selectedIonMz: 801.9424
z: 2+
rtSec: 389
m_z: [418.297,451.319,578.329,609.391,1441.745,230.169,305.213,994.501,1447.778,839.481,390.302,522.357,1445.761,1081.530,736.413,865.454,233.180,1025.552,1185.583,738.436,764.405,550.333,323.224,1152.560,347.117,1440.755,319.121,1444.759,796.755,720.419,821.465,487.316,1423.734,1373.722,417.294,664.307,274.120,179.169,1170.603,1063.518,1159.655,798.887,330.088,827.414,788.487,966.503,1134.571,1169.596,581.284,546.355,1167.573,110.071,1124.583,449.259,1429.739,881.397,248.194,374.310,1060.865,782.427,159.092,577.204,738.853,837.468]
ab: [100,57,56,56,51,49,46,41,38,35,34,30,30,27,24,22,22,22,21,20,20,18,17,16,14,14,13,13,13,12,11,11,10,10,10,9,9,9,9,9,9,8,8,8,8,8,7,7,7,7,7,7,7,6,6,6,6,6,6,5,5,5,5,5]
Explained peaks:
451.319 → y1 +K[+304.2071]
522.357 → y2 +A
609.391 → y3 +S
738.436 → y4 +E
839.481 → y5 +T
1025.552 → y6 +W
1185.583 → y7 +C[+57.0215]
418.297 → b1 +[+304.2071]-L
578.329 → b2 +C[+57.0215]
764.405 → b3 +W
865.454 → b4 +T
994.501 → b5 +E
1081.530 → b6 +S
1152.560 → b7 +A
720.419 → y4-H2O
821.465 → y5-H2O
1167.573 → y7-H2O
1063.518 → b6-H2O
1134.571 → b7-H2O
390.302 → a1
550.333 → a2
736.413 → a3
966.503 → a5
319.121 → C[+57.0215]W-CO internal
347.117 → C[+57.0215]W internal
577.204 → C[+57.0215]WTE internal
159.092 → Imm-W
305.213 → intact tag
Top candidate: [+304.2071]-LC[+57.0215]WTESAK[+304.2071]
Conf.: confident
Not ruled out: none in contention
Modifications: a TMTpro tag on the N-terminus, carbamidomethylation on C2 and a TMTpro tag on K8; Error: -1.9 ppm; Intensity explained: 62%; Backbone bonds with an ion: 7 of 7; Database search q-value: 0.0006; Protein match: Amine oxidase [flavin-containing] B (MAOB, P27338); Order not shown by the fragments: none

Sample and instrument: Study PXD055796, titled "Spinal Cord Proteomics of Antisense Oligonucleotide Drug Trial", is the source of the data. The origin of the sample is Homo sapiens. The sample: run type: fraction series; material: spinal cord tissue; extract: high-pH reversed-phase peptide fraction; fraction: 06. The enzyme used for digestion was trypsin. The mass spectrometer used was Orbitrap Astral, with HCD as the fragmentation method.